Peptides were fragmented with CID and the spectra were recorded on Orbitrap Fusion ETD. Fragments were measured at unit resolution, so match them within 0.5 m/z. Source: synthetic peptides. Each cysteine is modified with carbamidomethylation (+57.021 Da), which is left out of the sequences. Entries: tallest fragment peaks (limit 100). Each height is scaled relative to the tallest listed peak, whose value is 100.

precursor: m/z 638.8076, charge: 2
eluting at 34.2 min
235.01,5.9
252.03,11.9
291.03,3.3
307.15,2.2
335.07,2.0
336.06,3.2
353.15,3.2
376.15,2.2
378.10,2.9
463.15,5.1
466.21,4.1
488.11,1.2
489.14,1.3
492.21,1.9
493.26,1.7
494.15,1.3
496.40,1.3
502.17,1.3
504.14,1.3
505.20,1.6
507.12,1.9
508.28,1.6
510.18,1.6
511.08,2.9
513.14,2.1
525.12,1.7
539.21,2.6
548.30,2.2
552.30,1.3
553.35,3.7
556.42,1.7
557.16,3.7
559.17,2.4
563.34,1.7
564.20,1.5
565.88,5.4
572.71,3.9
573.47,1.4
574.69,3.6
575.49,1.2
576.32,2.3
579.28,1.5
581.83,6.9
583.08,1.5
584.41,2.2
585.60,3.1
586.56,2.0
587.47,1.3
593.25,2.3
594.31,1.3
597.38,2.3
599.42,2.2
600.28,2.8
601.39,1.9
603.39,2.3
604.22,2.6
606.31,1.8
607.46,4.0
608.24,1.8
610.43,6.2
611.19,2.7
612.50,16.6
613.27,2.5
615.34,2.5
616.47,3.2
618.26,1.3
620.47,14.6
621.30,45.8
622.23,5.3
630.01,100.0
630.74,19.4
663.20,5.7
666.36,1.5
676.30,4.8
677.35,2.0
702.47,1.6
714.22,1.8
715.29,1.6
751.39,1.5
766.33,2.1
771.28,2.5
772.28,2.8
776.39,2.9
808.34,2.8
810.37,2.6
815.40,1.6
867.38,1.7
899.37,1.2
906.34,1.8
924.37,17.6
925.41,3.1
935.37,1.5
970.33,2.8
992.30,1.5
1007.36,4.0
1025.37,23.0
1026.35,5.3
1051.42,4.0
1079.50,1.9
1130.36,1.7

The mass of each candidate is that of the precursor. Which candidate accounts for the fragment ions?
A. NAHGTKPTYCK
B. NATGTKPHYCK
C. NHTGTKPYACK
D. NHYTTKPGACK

Option: C; peptide: NHTGTKPYACK. b and y ions with a match: 6 for A, 9 for B, 16 for C and 10 for D.

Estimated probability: 0.99
Ions assigned: 307.15 y2; 378.10 y3; 766.33 y6; 924.37 y8; 1025.37 y9; 252.03 b2; 353.15 b3; 511.08 b5; 970.33 b9; 1007.36 y9-H2O; 235.01 b2-NH3; 335.07 b3-H2O; 336.06 b3-NH3; 621.30 b6-H2O; 630.01 precursor-H2O++; 630.74 precursor-NH3++; 925.41 y8 isotope; 1026.35 y9 isotope